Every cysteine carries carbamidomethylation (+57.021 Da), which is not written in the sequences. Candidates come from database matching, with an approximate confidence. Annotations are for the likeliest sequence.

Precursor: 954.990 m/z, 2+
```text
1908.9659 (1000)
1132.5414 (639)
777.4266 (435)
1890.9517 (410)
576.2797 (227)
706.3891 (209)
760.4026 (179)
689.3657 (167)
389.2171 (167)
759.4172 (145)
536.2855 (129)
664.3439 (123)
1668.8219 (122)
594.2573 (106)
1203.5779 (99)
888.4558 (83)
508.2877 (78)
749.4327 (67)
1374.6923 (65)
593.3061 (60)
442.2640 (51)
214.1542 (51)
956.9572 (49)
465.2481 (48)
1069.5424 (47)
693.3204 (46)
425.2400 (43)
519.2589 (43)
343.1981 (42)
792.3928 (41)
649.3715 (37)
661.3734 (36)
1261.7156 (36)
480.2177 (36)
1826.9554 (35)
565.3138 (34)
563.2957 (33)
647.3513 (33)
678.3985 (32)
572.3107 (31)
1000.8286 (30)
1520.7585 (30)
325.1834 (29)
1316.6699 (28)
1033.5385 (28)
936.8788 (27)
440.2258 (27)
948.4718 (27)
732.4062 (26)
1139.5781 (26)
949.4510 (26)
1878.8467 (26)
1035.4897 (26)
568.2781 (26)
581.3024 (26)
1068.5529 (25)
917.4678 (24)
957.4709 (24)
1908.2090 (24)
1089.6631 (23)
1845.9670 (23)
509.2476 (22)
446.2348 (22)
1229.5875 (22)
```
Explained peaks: y5 (594.2573), y6 +V (693.3204), y7 +V (792.3928), y9 +GW (1035.4897), y10 +P (1132.5414), y11 +A (1203.5779), y12 +L (1316.6699), y14 +FG (1520.7585), b3 +QIF (389.2171), b4 +F (536.2855), b5 +G (593.3061), b6 +L (706.3891), b7 +A (777.4266), y9-H2O++ (509.2476), y11-CH4SO (1139.5781), b4-NH3 (519.2589), b5-NH3 (576.2797), b6-NH3 (689.3657), b7-H2O (759.4172), b7-NH3 (760.4026), a2 (214.1542), a4 (508.2877), a5 (565.3138), a6 (678.3985), a7 (749.4327), p (1908.9659), int PGWV (440.2258), int IFFG (465.2481)
Possible peptides: {"QIFFGLAPGWVVNM(ox)ADK": "secure"}
Modified residues: oxidation on M14
Share of listed intensity explained: 70%
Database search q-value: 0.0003
From protein: Large ribosomal subunit protein uL15m (Mrpl15, Q9CPR5)
Location: 263-279
Precursor neutral mass: 1907.965 Da
Order not shown by the fragments: Q1-F3, G9-W10, N13-K17

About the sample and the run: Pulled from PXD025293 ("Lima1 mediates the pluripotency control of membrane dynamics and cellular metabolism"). The analysed material came from Mus musculus. Proteolysis: trypsin. Data were collected on timsTOF Pro. Where isotope peaks gave a fragment's charge, it was converted to its singly charged m/z.